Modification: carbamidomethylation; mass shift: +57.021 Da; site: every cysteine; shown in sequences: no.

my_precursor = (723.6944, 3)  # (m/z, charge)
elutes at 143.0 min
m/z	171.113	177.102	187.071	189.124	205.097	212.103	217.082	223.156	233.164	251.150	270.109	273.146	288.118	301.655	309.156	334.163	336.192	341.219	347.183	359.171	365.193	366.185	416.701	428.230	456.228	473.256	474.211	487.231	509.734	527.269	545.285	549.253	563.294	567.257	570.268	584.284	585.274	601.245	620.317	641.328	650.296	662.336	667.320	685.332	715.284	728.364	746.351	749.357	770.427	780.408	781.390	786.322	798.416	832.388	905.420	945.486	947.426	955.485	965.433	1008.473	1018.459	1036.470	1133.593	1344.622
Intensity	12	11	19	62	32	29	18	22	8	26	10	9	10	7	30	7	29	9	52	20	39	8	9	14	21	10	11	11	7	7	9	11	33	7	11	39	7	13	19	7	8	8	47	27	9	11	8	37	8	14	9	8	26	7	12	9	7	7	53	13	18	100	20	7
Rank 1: HINPTGETDAPPNFQTLFGI
ID confidence: 0.99
Mods: none
Explained intensity: 75%
Protein match: Nematode cuticle collagen N-terminal domain-containing protein (col-140, Q19813)
Residues: 59-78
Taxon: Caenorhabditis elegans
Precursor neutral mass: 2168.061 Da
Peptide ends: one end was not made by the enzyme
Peak assignments: b10 1036.470; y2 189.124; b9 965.433; b3-H2O 347.183; b3 365.193; internal-PPNFQ 584.284; b7 749.357; b5 563.294; internal-FG 205.097; internal-PPN 309.156; internal-NP 212.103; y3 336.192; internal-PPNFQT 685.332; b2 251.150; a2 223.156; internal-PNF 359.171; y10 1133.593; internal-GE 187.071; b6 620.317; b10-H2O 1018.459; internal-TD 217.082; internal-PTGETD 601.245; a10 1008.473; y2-H2O 171.113; internal-FG-CO 177.102; b9-H2O 2+ 474.211; internal-PNFQ 487.231; internal-TGE-H2O 270.109; internal-TGE 288.118; b5-H2O 545.285; b8-H2O 2+ 416.701; b5-H2O 2+ 273.146; b14 2+ 746.351; b6-H2O 2+ 301.655; b10-H2O 2+ 509.734; b9-H2O 947.426; b13 1344.622; b8-H2O 832.388

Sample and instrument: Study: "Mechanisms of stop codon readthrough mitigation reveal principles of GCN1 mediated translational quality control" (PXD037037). Organisms in this study: Caenorhabditis elegans and Homo sapiens. The peptides result from digestion with trypsin. Note that the data were acquired on Q Exactive HF with HCD fragmentation.